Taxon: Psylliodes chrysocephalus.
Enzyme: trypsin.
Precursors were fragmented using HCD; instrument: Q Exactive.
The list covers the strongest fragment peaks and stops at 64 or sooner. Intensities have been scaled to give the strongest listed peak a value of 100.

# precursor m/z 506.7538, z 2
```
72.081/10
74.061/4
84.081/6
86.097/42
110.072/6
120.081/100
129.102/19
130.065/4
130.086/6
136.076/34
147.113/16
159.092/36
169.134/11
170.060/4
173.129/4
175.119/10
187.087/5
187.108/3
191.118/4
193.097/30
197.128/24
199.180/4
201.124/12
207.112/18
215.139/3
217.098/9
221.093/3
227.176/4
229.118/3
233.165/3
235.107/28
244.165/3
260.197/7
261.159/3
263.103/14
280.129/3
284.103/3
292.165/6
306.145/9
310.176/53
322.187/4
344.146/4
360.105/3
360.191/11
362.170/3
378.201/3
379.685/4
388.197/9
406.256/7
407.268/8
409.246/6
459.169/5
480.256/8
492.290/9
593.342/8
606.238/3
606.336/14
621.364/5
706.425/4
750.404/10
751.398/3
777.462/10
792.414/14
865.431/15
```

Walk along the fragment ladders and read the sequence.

The precursor, m/z 506.7538 with charge state 2+, has neutral mass 1011.493 Da.

y ions in order from the C-terminus, measured from water plus a proton (19.018):
y1 147.113: +128.095 = K
y2 260.197: +113.084 = L/I
y3 407.268: +147.071 = F
y5 621.364: +214.096 = maybe D + V; order not shown
y6 750.404: +129.040 = E
y7 865.431: +115.027 = D
The whole peptide (MH+) lies 147.07 above the last y ion, matching F

b series, reading in from the N-terminus, initial value a proton (1.007):
b2 263.103: +262.096 = maybe D + F, or M + M; order not shown
b(n) 606.238: +343.135 = a stretch of undetermined residues
Gap between the last b ion and the whole peptide (MH+, less water): 388.25 = a stretch of undetermined residues

Combined: FDE[214.096 Da]FLK. These steps give only the mass of each gap. Each L may be isoleucine.

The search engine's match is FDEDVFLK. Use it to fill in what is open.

The gap of 214.096 is DV, calculated 214.095.
Peptide mass: 1011.491 Da (calculated).

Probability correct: 99%
Peaks accounted for: 147.113 y1 | 260.197 y2 | 407.268 y3 | 621.364 y5 | 750.404 y6 | 865.431 y7 | 263.103 b2 | 606.238 b5 | 129.102 y1-H2O | 130.086 y1-NH3 | 235.107 a2 | 344.146 int. EDV | 360.105 int. DED | 362.170 int. DVF | 459.169 int. DEDV | 72.081 imm. V | 84.081 imm. K-NH3 | 86.097 imm. L/I | 120.081 imm. F
Probable co-eluting peptide: AYALLFASR/2 at m/z 506.28, with 175.119 y1 | 306.145 b3 | 480.256 y4 | 593.342 y5 | 706.425 y6 | 777.462 y7